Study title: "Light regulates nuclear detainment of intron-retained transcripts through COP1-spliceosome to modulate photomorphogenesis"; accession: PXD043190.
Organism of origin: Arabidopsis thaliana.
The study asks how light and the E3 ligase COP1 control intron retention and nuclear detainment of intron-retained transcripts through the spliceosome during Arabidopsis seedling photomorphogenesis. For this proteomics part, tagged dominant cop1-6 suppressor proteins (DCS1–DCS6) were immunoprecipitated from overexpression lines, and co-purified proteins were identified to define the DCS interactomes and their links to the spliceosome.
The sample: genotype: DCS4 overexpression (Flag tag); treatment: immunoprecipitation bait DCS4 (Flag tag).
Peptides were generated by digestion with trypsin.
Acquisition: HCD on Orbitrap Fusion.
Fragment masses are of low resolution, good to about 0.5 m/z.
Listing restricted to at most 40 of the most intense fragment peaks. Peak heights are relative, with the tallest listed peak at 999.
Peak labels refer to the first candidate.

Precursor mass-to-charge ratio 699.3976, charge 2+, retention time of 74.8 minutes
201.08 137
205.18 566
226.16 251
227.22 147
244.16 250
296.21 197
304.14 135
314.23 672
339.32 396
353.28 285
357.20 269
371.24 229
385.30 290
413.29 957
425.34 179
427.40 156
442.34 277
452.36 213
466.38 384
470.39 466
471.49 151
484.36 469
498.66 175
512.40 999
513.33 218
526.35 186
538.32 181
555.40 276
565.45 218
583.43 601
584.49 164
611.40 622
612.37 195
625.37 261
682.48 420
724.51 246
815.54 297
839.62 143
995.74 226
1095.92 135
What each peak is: y2 +AD = 205.18, y3 +V = 304.14, y8 = 815.54, b3 +GVS = 244.16, b4 +L = 357.20, b5 +L = 470.39, b6 +L = 583.43, b10 = 995.74, y4-H2O = 385.30, y5-H2O = 484.36, b3-H2O = 226.16, b4-H2O = 339.32, b5-H2O = 452.36, b6-H2O = 565.45, a5 = 442.34, a6 = 555.40, b5 iso1 = 471.49, b6 iso1 = 584.49
Possible identities:
- GVSLLLPTDVVVAD - 99%
Calculated mass: 1396.7813 Da | Precursor mass error: -0.5 ppm | Intensity explained: 44% | Backbone bonds with an ion: 7 of 13 | Protein's organism: Arabidopsis thaliana | Precursor neutral mass: 1396.781 Da